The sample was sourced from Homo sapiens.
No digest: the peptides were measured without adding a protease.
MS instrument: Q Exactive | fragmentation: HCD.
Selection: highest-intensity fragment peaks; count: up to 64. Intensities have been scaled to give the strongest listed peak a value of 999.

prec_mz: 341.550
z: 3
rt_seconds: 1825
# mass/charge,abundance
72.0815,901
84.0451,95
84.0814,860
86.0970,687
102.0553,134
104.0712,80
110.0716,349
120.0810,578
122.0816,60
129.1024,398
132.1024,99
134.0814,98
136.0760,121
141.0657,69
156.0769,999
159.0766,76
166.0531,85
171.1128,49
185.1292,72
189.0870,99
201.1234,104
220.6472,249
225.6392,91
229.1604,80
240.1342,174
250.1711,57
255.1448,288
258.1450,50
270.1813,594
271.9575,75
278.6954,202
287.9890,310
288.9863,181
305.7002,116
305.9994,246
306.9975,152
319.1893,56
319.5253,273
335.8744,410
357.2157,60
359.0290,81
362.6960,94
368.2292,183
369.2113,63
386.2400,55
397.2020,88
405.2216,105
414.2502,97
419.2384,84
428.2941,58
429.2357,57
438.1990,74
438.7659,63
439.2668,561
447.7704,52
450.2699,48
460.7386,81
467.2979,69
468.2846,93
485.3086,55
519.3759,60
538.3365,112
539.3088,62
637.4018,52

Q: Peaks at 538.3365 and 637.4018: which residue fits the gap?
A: The interval measures 99.0653 and matches valine (V), residue mass 99.0684.

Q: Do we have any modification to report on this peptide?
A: No, none to report.

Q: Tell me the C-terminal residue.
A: H, histidine.

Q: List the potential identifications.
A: KEKVVALVH, firm

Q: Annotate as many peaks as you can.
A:
- 72.08: imm(V)
- 84.05: imm(E-H2O)
- 84.08: imm(K-NH3)
- 86.10: imm(L/I)
- 102.06: imm(E)
- 110.07: imm(H)
- 156.08: y1
- 171.11: internal VA
- 185.13: internal AL
- 240.13: b2-H2O
- 255.14: y2
- 258.15: b2
- 270.18: internal VVA
- 335.87: p-NH3+++
- 357.22: internal EKV
- 368.23: y3
- 369.21: b3-NH3
- 386.24: b3
- 438.77: y8-H2O++
- 439.27: y4
- 447.77: y8++
- 467.30: b4-H2O
- 468.28: b4-NH3
- 485.31: b4
- 538.34: y5
- 637.40: y6

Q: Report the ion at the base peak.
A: What appears at m/z 156.0769 is y1, namely the last residue (H), charge 1+.

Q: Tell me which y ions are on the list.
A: y1, y2, y3, y4, y5, y6 and y8.

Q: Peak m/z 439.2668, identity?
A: The signal at m/z 439.2668 is annotated y4: the last 4 residues (ALVH), charge 1+.

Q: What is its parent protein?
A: Interleukin-32 (IL32, P24001), residues 177 to 185.